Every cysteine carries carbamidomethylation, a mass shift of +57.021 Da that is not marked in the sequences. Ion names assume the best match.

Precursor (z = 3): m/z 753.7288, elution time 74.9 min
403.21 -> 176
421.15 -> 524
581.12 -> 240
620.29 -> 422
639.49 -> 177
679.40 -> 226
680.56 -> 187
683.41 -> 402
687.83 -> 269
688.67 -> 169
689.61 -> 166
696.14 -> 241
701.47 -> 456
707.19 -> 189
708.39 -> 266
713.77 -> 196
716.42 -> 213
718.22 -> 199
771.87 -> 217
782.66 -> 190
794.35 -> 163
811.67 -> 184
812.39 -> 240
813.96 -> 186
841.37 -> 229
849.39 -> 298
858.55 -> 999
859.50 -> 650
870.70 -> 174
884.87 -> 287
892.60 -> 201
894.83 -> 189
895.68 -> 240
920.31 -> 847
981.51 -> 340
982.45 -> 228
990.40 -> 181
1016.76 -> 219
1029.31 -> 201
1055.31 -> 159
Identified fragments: y4 (421.15), y7 +GAA (620.29), y8 +S (707.19), y9 +S (794.35), b8 (858.55), b17 2+ (884.87), b18 2+ +A (920.31), y4-H2O (403.21), b15-H2O 2+ (811.67), b8 isotope (859.50)
Best match: GIFVQSLIPFYVTSSGAAPASF 0.90
Mods: none | Chemical formula: C108H159N23O30 | Bonds covered: 6 of 21 | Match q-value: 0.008 | Protein match: Inactive hydroxysteroid dehydrogenase-like protein 1 (Hsdl1, Q8BTX9) | Location: 240-261 | Taxon: Mus musculus | Measured neutral mass: 2258.165 Da

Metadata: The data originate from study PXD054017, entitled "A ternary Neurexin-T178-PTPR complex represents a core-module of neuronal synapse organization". The study's record names Mus musculus and Rattus norvegicus. Sample details: material: brain membrane fraction; treatment: affinity purification with anti-TAFA1; method: Orbitrap Elite, CID top10. Digestion of the proteins employed trypsin. Precursor fragmentation: CID. Fragment m/z values are accurate only to about 0.5.